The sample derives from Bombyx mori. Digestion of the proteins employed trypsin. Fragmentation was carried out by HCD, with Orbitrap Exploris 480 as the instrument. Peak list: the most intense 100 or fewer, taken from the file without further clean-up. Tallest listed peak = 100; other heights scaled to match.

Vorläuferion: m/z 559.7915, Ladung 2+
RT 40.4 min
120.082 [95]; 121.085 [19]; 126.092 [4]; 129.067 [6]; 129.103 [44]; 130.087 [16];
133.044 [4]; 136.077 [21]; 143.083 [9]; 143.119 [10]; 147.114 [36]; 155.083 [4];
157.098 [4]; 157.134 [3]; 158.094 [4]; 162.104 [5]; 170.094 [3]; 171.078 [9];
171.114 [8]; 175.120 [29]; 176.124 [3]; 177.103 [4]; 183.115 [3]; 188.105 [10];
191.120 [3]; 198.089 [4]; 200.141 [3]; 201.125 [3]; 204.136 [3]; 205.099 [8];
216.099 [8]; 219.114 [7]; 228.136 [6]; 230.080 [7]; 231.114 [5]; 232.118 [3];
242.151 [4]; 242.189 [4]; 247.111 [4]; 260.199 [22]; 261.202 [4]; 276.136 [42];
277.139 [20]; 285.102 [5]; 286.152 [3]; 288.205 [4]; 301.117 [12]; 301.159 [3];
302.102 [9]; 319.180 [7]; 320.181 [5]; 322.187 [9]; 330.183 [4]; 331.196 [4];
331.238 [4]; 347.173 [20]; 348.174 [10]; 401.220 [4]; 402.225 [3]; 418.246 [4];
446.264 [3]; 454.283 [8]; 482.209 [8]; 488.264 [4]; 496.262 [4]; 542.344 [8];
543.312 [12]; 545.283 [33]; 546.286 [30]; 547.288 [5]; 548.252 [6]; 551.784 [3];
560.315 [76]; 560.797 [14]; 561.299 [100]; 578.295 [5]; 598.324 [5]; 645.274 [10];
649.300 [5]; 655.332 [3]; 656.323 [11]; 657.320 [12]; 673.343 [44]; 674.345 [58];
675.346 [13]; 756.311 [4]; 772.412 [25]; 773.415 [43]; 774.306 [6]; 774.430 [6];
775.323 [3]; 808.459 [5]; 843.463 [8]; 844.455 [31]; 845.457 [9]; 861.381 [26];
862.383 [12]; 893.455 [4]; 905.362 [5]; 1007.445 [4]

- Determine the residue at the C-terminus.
  Arginine, symbol R.

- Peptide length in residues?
  11 residues long.

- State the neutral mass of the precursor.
  The value is 1117.568 Da, the product of (m/z − 1.00728) and 2.

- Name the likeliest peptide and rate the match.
  AGFAVQGNAQR
Assignment confidence: 0.99
Other contenders: none

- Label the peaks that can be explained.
  175.120 is y1, 488.264 is y4, 545.283 is y5, 673.343 is y6, 772.412 is y7, 129.067 is b2, 276.136 is b3, 347.173 is b4, 158.094 is y1-NH3, 286.152 is y2-NH3, 319.180 is a4, 120.082 is imm F, 121.085 is imm F M+1, 176.124 is y1 M+1, 348.174 is b4 M+1

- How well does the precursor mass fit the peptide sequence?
  The computed m/z is 559.7887; the error is therefore +5.0 ppm.

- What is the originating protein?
  Apolipophorins (A0A8R2AHC4), residues 1086 to 1096 (not unique: other genes encoding it, 2).

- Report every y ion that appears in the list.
  y1, y4, y5, y6 and y7.

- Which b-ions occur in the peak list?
  b2, b3 and b4.